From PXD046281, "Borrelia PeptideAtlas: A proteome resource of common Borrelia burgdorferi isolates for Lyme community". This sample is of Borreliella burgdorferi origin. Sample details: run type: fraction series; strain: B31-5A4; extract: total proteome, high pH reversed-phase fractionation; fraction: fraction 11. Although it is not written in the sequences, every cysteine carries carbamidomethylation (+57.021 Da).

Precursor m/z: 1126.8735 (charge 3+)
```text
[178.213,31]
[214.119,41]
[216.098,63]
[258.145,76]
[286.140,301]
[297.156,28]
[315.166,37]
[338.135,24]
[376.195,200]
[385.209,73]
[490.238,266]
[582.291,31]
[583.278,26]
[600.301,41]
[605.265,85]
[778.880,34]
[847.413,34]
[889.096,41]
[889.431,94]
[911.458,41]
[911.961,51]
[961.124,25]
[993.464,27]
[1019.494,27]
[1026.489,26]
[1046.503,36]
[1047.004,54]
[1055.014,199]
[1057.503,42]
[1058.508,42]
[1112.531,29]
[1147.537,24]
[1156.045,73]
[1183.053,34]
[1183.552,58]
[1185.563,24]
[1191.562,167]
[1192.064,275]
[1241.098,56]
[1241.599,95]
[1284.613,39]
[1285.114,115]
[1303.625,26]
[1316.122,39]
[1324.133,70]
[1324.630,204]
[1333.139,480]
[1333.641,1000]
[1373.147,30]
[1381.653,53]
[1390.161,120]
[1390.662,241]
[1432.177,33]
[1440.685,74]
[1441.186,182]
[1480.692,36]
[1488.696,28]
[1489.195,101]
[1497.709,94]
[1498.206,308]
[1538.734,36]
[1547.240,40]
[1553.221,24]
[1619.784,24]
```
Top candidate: DGIVNTNPSVASDASEKHTNRQPQQVN(deam)NNSR (prob. 80%) or DGIVNTNPSVASDASEKHTNRQPQQVNN(deam)NSR (prob. 15%)
Too few site-determining ions to place the modification firmly.
Neutral mass: 3377.599 Da
Assignments (top candidate):
| m/z | ion |
|---|---|
| 214.12 | int VN |
| 216.10 | int NT |
| 258.15 | a_3 |
| 286.14 | b_3 |
| 297.16 | int VNT-H2O |
| 315.17 | int VNT |
| 376.20 | y_3 |
| 385.21 | b_4 |
| 490.24 | y_4 |
| 582.29 | b_6-H2O |
| 583.28 | b_6-NH3 |
| 600.30 | b_6 |
| 605.27 | y_5 |
| 778.88 | y_13++ |
| 847.41 | y_14++ |
| 911.46 | y_15++ |
| 911.96 | y_15++ M+1 |
| 1046.50 | y_18-NH3++ |
| 1047.00 | y_18-NH3++ M+1 |
| 1055.01 | y_18++ |
| 1057.50 | y_9 |
| 1058.51 | y_9 M+1 |
| 1112.53 | y_19++ |
| 1147.54 | y_20-NH3++ |
| 1156.05 | y_20++ |
| 1183.05 | y_21-NH3++ |
| 1183.55 | y_21-NH3++ M+1 |
| 1185.56 | y_10 |
| 1191.56 | y_21++ |
| 1192.06 | y_21++ M+1 |
| 1241.10 | y_22++ |
| 1241.60 | y_22++ M+1 |
| 1284.61 | y_23++ |
| 1285.11 | y_23++ M+1 |
| 1324.13 | y_24-H2O++ |
| 1324.63 | y_24-H2O++ M+1 |
| 1333.14 | y_24++ |
| 1333.64 | y_24++ M+1 |
| 1381.65 | y_25-NH3++ |
| 1390.16 | y_25++ |
| 1390.66 | y_25++ M+1 |
| 1432.18 | y_26-NH3++ |
| 1440.69 | y_26++ |
| 1441.19 | y_26++ M+1 |
| 1488.70 | y_27-H2O++ |
| 1489.20 | y_27-NH3++ |
| 1497.71 | y_27++ |
| 1498.21 | y_27++ M+1 |
| 1538.73 | y_13-H2O |
| 1547.24 | y_28++ |